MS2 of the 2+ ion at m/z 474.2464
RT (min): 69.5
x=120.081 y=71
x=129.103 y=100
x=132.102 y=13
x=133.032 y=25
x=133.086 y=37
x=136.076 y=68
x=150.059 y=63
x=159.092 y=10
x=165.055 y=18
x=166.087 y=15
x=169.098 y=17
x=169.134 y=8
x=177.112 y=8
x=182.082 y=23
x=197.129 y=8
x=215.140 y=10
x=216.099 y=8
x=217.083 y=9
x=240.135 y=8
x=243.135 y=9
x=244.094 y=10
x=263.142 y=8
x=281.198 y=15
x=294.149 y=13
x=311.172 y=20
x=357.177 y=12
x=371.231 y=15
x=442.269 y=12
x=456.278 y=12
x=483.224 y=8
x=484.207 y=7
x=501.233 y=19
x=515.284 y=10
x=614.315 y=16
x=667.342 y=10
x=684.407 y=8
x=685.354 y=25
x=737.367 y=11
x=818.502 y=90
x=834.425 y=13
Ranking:
1. NEKEIALM [confident]
Modifications: none
Molecular formula: C40H70N10O14S
Intensity explained: 23%
Backbone bonds with an ion: 5 of 7
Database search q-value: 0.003
Source protein: Kynureninase (KYNU, Q16719)
Residues: 127-134
Protein's organism: Homo sapiens
Observed mass: 946.478 Da
Ions assigned: {"150.059": "y1", "216.099": "a2", "244.094": "b2", "263.142": "y2", "371.231": "int. KEI", "442.269": "int. KEIA", "483.224": "b4-18", "484.207": "b4-17", "501.233": "b4", "614.315": "b5", "667.342": "b6-18", "685.354": "b6"}

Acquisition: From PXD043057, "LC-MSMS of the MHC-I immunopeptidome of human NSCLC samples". The sample originates from Homo sapiens. Conditions of this sample: material: lung tumor tissue; clinical group: non-small cell lung carcinoma; extract: MHC class I immunoprecipitation (W6/32), eluted peptides. The peptides went into the measurement without being digested by a protease. Data were collected on orbitrap.